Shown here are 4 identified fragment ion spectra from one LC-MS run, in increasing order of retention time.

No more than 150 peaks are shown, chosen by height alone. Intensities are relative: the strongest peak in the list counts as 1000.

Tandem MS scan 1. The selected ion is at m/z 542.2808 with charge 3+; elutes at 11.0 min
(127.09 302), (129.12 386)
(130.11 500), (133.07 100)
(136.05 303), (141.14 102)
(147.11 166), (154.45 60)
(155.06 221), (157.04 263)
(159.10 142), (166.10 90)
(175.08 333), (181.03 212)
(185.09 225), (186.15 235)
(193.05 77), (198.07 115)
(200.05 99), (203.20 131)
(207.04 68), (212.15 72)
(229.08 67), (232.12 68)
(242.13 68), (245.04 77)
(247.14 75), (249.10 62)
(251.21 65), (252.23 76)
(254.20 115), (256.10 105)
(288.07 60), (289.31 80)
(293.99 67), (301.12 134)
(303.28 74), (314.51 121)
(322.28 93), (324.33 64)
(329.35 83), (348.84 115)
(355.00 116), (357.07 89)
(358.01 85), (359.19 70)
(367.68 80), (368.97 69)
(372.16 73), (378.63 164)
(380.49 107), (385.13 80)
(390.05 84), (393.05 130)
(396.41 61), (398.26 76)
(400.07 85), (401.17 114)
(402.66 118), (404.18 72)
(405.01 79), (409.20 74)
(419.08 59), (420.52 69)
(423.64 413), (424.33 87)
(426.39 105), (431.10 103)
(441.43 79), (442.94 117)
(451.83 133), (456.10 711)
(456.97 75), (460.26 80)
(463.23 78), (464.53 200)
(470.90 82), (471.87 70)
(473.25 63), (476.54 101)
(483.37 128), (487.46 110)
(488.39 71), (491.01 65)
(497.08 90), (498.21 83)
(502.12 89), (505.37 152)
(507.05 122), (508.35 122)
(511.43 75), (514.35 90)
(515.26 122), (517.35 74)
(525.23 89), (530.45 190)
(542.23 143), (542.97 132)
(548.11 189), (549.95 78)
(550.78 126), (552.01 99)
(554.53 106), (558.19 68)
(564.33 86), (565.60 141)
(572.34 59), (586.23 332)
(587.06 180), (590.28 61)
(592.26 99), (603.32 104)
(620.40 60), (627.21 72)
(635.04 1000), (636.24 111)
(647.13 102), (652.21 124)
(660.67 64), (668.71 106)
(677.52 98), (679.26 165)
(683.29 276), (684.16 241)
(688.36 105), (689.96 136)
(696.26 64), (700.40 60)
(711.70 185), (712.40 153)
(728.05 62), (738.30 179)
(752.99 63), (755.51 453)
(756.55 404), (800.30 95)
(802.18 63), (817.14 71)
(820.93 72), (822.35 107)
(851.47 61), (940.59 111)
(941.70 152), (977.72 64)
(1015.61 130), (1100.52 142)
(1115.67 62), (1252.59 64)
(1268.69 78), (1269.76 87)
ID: TTGPPAC[+57.0215]GKPQQLNR [confident]
Identified fragments: 289.31 is y2, 530.45 is y4, 755.51 is y6, 940.59 is y8, 470.90 is y8^2+, 1100.52 is y9, 550.78 is y9^2+, 586.23 is y10^2+, 1268.69 is y11, 635.04 is y11^2+, 423.64 is y11^3+, 456.10 is y12^3+, 203.20 is b2, 525.23 is b6, 185.09 is b2-H2O, 232.12 is a3, 175.08 is y1 or a2

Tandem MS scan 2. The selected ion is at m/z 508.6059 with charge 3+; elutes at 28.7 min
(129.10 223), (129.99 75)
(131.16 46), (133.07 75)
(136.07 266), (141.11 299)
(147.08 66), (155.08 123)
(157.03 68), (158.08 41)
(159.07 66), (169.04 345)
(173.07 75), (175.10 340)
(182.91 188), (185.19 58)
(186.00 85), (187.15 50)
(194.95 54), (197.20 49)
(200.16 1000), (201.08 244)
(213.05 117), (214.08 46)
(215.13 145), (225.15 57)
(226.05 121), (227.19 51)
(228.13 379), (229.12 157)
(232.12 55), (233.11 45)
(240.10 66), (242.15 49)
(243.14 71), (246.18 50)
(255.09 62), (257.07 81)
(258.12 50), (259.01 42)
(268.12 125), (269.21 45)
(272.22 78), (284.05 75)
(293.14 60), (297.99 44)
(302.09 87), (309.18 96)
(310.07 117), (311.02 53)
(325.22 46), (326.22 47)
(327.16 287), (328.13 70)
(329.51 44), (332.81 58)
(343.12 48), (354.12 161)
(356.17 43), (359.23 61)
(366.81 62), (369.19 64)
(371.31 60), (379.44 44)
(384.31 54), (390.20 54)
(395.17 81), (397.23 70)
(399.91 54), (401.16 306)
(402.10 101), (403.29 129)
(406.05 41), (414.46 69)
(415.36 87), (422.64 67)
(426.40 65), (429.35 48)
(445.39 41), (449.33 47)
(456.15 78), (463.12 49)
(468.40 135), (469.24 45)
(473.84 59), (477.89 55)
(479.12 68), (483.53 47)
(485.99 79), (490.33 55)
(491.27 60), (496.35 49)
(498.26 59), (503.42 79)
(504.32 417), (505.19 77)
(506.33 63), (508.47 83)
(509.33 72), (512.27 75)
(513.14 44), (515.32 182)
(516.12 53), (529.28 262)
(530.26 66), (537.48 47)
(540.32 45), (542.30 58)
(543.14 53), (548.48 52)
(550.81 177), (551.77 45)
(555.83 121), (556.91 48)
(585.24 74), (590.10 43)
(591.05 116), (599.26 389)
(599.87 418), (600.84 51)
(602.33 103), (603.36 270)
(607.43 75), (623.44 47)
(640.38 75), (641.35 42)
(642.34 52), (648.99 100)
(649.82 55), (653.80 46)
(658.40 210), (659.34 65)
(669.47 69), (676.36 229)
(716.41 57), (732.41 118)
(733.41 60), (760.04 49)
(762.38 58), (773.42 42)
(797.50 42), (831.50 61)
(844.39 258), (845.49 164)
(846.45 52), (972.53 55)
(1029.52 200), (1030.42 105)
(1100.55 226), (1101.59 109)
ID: NLVPAGQWEKPER [confident]
Identified fragments: 175.10 is y1, 401.16 is y3, 529.28 is y4, 658.40 is y5, 844.39 is y6, 972.53 is y7, 1029.52 is y8, 515.32 is y8^2+, 1100.55 is y9, 550.81 is y9^2+, 599.26 is y10^2+, 648.99 is y11^2+, 228.13 is b2, 327.16 is b3, 309.18 is b3-H2O, 200.16 is a2, 159.07 is immonium W, 402.10 is y3 isotope, 530.26 is y4 isotope, 659.34 is y5 isotope, 845.49 is y6 isotope, 1030.42 is y8 isotope, 1101.59 is y9 isotope

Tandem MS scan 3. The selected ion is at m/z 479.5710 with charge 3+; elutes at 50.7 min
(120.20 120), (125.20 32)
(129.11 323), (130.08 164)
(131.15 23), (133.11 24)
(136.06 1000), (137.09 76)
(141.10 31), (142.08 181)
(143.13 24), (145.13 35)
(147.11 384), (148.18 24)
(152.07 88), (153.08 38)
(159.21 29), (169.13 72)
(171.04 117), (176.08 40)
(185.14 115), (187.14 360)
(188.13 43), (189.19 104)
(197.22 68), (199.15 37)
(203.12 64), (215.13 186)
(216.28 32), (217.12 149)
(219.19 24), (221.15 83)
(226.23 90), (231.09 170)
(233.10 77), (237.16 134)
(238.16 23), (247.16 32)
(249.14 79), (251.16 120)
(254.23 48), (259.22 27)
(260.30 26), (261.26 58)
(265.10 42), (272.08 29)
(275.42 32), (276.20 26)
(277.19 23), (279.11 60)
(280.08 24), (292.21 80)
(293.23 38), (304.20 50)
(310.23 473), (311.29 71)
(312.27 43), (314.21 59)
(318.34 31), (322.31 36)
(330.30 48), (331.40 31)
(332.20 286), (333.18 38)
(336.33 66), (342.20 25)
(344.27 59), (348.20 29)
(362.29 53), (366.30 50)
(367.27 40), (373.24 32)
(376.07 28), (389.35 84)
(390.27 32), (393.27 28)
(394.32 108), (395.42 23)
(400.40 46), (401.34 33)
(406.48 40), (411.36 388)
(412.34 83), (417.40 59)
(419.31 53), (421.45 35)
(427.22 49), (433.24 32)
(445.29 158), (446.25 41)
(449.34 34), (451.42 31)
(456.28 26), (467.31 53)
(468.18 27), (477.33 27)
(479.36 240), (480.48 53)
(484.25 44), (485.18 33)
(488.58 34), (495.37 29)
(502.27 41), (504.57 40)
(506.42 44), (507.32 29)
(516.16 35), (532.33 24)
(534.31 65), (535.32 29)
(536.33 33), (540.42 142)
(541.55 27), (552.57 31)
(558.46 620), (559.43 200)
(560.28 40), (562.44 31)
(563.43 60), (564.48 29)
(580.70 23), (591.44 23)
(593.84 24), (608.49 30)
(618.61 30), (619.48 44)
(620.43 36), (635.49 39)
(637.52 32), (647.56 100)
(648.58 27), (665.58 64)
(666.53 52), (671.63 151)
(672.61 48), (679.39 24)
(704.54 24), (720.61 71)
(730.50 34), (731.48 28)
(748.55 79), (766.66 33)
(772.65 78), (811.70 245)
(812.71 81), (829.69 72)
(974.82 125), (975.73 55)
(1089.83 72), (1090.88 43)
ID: LTDDYGTIFTYK [confident]
Identified fragments: 147.11 is y1, 310.23 is y2, 411.36 is y3, 558.46 is y4, 671.63 is y5, 215.13 is b2, 330.30 is b3, 445.29 is b4, 129.11 is y1-H2O, 394.32 is y3-NH3, 540.42 is y4-H2O, 187.14 is a2, 120.20 is immonium F, 136.06 is immonium Y, 395.42 is y3-NH3 isotope, 412.34 is y3 isotope, 446.25 is b4 isotope, 541.55 is y4-H2O isotope, 559.43 is y4 isotope, 672.61 is y5 isotope

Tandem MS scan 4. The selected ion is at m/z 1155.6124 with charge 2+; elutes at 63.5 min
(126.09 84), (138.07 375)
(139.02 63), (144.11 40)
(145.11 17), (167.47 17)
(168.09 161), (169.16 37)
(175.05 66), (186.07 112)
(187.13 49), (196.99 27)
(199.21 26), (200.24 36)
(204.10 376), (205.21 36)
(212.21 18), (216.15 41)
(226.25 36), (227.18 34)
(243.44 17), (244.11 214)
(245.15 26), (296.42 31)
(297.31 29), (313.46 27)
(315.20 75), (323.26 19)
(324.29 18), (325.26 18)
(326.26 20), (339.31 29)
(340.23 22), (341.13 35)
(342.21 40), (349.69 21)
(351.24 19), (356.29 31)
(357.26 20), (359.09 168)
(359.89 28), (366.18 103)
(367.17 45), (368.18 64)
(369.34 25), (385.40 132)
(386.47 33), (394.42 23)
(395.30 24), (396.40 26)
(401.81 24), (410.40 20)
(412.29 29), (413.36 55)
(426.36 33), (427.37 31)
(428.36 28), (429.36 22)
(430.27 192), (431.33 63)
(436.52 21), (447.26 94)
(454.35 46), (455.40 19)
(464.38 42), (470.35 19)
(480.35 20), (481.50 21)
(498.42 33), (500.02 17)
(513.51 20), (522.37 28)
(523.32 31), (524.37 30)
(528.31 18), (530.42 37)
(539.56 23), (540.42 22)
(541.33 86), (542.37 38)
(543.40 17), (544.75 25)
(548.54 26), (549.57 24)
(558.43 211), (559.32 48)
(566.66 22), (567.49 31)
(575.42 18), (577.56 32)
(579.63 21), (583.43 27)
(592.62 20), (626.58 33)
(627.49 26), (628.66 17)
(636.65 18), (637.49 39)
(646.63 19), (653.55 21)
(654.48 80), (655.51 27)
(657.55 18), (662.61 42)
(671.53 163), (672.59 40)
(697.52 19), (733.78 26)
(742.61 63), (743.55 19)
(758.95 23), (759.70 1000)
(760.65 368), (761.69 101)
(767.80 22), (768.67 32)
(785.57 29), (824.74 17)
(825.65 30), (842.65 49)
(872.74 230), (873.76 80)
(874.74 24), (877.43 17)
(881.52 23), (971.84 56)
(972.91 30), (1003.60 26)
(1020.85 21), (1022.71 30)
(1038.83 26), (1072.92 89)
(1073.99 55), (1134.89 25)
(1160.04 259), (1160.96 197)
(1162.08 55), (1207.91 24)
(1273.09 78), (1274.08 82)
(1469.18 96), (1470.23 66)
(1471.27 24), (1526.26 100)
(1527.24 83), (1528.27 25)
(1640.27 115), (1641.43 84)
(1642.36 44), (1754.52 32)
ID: NEDAQINGPVISTVIPNYPIR [confident]
Identified fragments: 385.40 is y3, 548.54 is y4, 662.61 is y5, 759.70 is y6, 872.74 is y7, 971.84 is y8, 1072.92 is y9, 1160.04 is y10, 1273.09 is y11, 1469.18 is y13, 1526.26 is y14, 1640.27 is y15, 244.11 is b2, 359.09 is b3, 430.27 is b4, 558.43 is b5, 671.53 is b6, 785.57 is b7, 842.65 is b8, 1038.83 is b10, 742.61 is y6-NH3, 226.25 is b2-H2O, 342.21 is b3-NH3, 412.29 is b4-H2O, 413.36 is b4-NH3, 541.33 is b5-NH3, 653.55 is b6-H2O, 654.48 is b6-NH3, 768.67 is b7-NH3, 825.65 is b8-NH3, 1020.85 is b10-H2O, 1134.89 is b11-NH3, 359.89 is b3 isotope, 386.47 is y3 isotope, 431.33 is b4 isotope, 542.37 is b5-NH3 isotope, 559.32 is b5 isotope, 655.51 is b6-NH3 isotope, 672.59 is b6 isotope, 743.55 is y6-NH3 isotope, 760.65 is y6 isotope, 873.76 is y7 isotope, 972.91 is y8 isotope, 1073.99 is y9 isotope, 1160.96 is y10 isotope, 1470.23 is y13 isotope, 1527.24 is y14 isotope, 1641.43 is y15 isotope

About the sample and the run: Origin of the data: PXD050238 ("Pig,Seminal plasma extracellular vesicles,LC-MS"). The sample was prepared from Sus scrofa domesticus. The sample: strain: Yorkshire; material: seminal plasma extracellular vesicles; extract: ultracentrifugation-isolated vesicles, urea lysis, FASP trypsin digest. Protease for the digest: trypsin. These are HCD spectra acquired on Orbitrap Fusion. Fragments were measured at unit resolution, so match them within 0.5 m/z.